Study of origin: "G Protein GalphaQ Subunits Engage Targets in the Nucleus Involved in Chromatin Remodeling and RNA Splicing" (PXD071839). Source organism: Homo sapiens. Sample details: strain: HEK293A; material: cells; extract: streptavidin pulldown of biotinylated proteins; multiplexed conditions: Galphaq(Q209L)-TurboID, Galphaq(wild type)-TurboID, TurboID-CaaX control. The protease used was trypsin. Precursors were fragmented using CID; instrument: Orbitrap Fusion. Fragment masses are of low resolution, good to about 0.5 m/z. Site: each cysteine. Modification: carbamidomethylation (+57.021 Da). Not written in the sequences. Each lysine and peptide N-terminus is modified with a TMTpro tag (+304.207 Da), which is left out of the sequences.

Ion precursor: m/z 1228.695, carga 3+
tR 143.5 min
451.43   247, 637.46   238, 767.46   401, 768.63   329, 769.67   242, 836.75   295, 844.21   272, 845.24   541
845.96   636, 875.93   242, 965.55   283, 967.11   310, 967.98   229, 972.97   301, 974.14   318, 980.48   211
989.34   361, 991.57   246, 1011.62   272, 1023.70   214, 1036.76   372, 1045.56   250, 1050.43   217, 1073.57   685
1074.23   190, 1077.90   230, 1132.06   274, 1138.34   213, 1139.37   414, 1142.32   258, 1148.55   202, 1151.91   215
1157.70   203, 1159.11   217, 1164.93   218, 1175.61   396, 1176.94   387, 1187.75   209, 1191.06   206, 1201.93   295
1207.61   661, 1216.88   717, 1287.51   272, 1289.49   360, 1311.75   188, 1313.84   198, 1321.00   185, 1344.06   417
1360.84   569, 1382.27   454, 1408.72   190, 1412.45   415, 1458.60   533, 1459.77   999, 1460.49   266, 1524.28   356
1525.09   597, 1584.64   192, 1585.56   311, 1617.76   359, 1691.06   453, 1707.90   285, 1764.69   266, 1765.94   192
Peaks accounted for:
m/z 451.43: y(1) +K
m/z 637.46: y(3) +GE
m/z 965.55: y(6) +EAQ
m/z 1408.72: y(10)
m/z 1707.90: y(13) +SVL
m/z 1074.23: y(17)²⁺
m/z 875.93: b(10)²⁺
m/z 989.34: b(12)²⁺ +QV
m/z 1460.49: b(21)²⁺
m/z 1524.28: b(22)²⁺ +Q
m/z 1617.76: b(24)²⁺ +GE
m/z 1023.70: b(13)-H2O²⁺
Sequences that fit:
  LENDKESLVLQVSVLTDQVEAQGEK	90%
Formula: C142[13C]21H274N34[15N]6O54
Monoisotopic mass: 3683.0451 Da
Matched intensity: 15%
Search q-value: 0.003
Protein: Liprin-beta-1 (PPFIBP1, Q86W92)
Residues: 109-133
Taxon: Homo sapiens